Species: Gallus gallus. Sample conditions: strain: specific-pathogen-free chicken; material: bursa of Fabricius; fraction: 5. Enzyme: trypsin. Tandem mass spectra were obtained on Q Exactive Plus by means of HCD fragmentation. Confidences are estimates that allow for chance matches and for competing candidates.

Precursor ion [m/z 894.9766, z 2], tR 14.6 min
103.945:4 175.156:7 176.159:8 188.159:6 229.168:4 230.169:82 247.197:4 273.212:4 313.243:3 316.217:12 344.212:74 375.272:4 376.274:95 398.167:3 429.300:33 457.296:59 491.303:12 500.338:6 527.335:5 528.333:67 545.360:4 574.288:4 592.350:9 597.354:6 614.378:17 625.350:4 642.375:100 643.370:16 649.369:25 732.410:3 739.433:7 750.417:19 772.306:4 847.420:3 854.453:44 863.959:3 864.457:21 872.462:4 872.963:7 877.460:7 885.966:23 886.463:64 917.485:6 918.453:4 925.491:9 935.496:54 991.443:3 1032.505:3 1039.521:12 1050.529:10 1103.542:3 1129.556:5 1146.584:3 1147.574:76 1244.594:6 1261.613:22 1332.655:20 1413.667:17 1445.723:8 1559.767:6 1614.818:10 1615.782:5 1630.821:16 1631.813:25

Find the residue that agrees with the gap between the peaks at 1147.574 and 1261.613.
Observed difference: 114.039. Matching residue: asparagine (N). Residue mass: 114.043.

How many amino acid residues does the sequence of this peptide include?
13 residues in total.

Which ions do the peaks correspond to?
376.274 = y1; 491.303 = y2; 592.350 = y3; 649.369 = y4; 750.417 = y5; 864.457 = y6; 935.496 = y7; 1050.529 = y8; 1147.574 = y9; 574.288 = y9++; 1261.613 = y10; 1332.655 = y11; 344.212 = b1; 457.296 = b2; 528.333 = b3; 642.375 = b4; 739.433 = b5; 854.453 = b6; 925.491 = b7; 1413.667 = b12; 732.410 = y5-H2O; 917.485 = y7-H2O; 1032.505 = y8-H2O; 1129.556 = y9-H2O; 1244.594 = y10-NH3; 625.350 = b4-NH3; 316.217 = a1; 429.300 = a2; 500.338 = a3; 614.378 = a4; 885.966 = p-H2O++; 886.463 = p-NH3++; 398.167 = internal-ANPD; 230.169 = tag ion

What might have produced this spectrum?
- [+229.1629]-NLANPDANTGTDK[+229.1629]: confident, 99%